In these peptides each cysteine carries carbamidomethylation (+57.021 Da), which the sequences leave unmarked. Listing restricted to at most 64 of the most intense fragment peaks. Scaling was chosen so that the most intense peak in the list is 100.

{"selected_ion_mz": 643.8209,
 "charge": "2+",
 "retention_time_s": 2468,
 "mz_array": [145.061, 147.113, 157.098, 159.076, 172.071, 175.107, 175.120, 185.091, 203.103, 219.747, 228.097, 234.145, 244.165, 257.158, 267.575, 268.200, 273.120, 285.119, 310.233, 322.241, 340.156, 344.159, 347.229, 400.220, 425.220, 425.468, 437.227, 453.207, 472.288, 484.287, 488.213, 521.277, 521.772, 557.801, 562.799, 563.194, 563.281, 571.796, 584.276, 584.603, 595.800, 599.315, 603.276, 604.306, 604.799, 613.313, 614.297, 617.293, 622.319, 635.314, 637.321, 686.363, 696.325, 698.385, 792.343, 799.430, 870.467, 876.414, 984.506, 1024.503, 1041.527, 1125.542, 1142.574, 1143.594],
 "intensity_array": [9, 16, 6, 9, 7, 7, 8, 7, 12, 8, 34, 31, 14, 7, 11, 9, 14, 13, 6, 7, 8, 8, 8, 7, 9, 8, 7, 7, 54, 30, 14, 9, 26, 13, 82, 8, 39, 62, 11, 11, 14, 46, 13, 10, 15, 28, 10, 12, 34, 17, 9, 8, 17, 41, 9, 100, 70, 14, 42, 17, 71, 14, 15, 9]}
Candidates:
  [Carbamyl]-TTGNATVDHLSK (confident)
Modifications: carbamylation on the N-terminus
Formula: C52H87N17O21
Bond coverage: 11 of 11
Order not shown by the fragments: none
Explained peaks: 147.113 = y1, 234.145 = y2, 347.229 = y3, 484.287 = y4, 599.315 = y5, 698.385 = y6, 799.430 = y7, 400.220 = y7++, 870.467 = y8, 984.506 = y9, 1041.527 = y10, 521.277 = y10++, 1142.574 = y11, 571.796 = y11++, 145.061 = b1, 488.213 = b5, 1024.503 = y10-NH3, 1125.542 = y11-NH3, 563.281 = y11-NH3++, 228.097 = b2-H2O, 285.119 = b3-H2O, 635.314 = parent-NH3++, 159.076 = int(TG), 172.071 = int(GN), 273.120 = int(TGN), 344.159 = int(TGNA), 453.207 = int(TVDH)

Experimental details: Species: Homo sapiens. The sample: strain: NB4; material: cells; medium: RPMI-1640; method: label-free nanoLC-MS/MS, Q Exactive, Top10 HCD. The proteins had been digested by trypsin. The peptide ions were fragmented by HCD.